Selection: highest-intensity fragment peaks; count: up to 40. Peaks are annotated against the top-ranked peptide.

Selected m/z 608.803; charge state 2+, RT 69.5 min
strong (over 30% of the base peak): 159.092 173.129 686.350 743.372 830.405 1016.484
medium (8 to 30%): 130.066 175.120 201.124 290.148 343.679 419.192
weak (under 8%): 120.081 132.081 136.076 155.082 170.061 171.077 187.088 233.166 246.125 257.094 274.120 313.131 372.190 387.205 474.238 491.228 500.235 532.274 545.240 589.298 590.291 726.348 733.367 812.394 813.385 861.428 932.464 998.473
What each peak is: y1 (175.12), y2 (290.15), y3 (419.19), y4 (532.27), y5 (589.30), y6 (686.35), y6 2+ (343.68), y7 (743.37), y7 2+ (372.19), y8 (830.41), y9 (1016.48), b2 (201.12), b3 (387.21), b4 (474.24), y7-NH3 (726.35), y8-H2O (812.39), y8-NH3 (813.39), y9-H2O (998.47), y9-NH3 2+ (500.24), a2 (173.13), int. GP (155.08), int. WS-CO (246.13), int. WS (274.12), imm W (159.09)
ID: SLWSGPGLEDR
P(correct): 99%
Alternatives: none close
Calculated monoisotopic mass: 1215.5884 Da; Matched intensity: 87%; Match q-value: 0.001; Protein: Laminin subunit beta-3 (LAMB3, Q13751); Organism: Homo sapiens; Precursor neutral mass: 1215.591 Da; Specificity: one end was not made by the enzyme; Residues the ladder does not order: S1-L2

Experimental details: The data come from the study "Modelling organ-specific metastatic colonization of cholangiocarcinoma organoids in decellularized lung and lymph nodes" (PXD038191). Source organism: Homo sapiens. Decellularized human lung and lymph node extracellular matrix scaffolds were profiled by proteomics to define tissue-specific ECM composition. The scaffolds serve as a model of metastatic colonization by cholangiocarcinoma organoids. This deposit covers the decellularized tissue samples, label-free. Conditions of this sample: material: decellularized lung tissue. Digestion enzyme: trypsin. These are HCD spectra acquired on Orbitrap Fusion Lumos.